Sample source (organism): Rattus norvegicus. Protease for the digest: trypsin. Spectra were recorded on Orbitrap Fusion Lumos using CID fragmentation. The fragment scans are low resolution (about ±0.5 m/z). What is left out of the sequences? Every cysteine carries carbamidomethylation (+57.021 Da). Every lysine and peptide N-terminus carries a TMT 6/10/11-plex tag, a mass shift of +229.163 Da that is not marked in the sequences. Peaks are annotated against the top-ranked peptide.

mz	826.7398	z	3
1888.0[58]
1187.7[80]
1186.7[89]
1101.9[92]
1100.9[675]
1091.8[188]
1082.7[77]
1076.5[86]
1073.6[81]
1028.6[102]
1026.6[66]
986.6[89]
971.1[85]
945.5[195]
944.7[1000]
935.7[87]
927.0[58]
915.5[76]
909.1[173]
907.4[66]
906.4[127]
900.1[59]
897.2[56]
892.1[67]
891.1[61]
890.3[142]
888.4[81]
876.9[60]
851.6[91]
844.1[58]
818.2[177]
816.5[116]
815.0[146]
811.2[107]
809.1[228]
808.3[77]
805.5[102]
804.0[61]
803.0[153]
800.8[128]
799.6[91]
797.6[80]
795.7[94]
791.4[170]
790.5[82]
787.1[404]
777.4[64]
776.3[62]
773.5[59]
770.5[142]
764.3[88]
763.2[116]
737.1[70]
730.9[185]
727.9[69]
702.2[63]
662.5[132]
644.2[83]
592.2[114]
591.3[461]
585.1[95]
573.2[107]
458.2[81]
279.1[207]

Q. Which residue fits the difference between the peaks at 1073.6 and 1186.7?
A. A gap of 113.1 fits leucine or isoleucine (L/I), residue mass 113.1.

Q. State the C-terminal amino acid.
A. Tyrosine, Y.

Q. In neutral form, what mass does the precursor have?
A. That works out to 2477.198 Da: (m/z − 1.00728) × 3.

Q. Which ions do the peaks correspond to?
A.
| m/z | ion |
|---|---|
| 279.1 | y2 +PY |
| 591.3 | y6 |
| 662.5 | y7 +A |
| 777.4 | y8 +D |
| 906.4 | y9 +E |
| 1076.5 | y11 +GL |
| 458.2 | b2 +EV |
| 915.5 | b7 |
| 986.6 | b8 +A |
| 1073.6 | b9 +S |
| 1186.7 | b10 +L |
| 702.2 | b12^2 +TD |
| 730.9 | b13^2 +G |
| 787.1 | b14^2 +L |
| 851.6 | b15^2 +E |
| 909.1 | b16^2 +D |
| 1888.0 | b17 +A |
| 944.7 | b17^2 |
| 1028.6 | b19^2 +PA |
| 1100.9 | b21^2 +GS |
| 573.2 | y6-H2O |
| 888.4 | y9-H2O |
| 773.5 | y16-H2O^2 |
| 900.1 | b16-H2O^2 |
| 935.7 | b17-H2O^2 |
| 1091.8 | b21-H2O^2 |
| 644.2 | b11^2 or y7-H2O |
| 592.2 | y6+i |
| 907.4 | y9+i |
| 1187.7 | b10+i |

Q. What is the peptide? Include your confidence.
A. EVAGSLEASLTDGLEDAPAGSPY
Confidence: 0.99

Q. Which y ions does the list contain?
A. y2, y6, y7, y8, y9 and y11.

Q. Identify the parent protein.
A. Conserved oligomeric Golgi complex subunit 2 (Cog2, A6KJ08), residues 392 to 414.

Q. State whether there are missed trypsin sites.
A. Missed sites: 0.